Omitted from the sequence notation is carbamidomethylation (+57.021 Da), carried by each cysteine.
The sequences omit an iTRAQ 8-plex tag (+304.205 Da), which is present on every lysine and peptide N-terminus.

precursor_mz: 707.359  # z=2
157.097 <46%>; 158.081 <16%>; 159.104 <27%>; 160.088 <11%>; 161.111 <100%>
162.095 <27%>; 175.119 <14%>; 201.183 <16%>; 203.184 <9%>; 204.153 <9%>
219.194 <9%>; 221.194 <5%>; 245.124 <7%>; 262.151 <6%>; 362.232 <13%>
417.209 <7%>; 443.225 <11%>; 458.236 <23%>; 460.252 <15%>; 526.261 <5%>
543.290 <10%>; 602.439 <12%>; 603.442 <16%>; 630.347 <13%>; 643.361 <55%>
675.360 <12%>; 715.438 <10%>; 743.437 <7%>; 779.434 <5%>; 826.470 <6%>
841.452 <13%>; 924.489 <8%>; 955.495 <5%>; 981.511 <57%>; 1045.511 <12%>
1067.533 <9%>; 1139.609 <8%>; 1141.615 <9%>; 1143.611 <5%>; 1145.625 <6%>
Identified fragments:
175.119	y1 +R
262.151	y2 +S
460.252	y4 +PT
362.232	b1 +G
245.124	y2-NH3
443.225	y4-NH3
543.290	y5-CH4SO
841.452	y8-CH4SO
630.347	b4-CH4SO
743.437	b5-CH4SO
675.360	prec-CH4SO 2+
Best hit: GM[Oxidation]GQIM[Oxidation]PTSR
Estimated confidence: fairly high
Molecular formula: C50[13C]7H100N17[15N]O19S2
Share of listed intensity explained: 18%
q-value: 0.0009
Protein: Tr-type G domain-containing protein (PTTT1_LOCUS10886, A0A8J9X1A3)
Measured neutral mass: 1412.703 Da
Order taken from the database: M2-M6, P7-T8

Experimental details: Derived from Phaeodactylum tricornutum. Recorded for this sample: material: cells. The digest was prepared with trypsin. Analysis was carried out on LTQ Orbitrap Velos.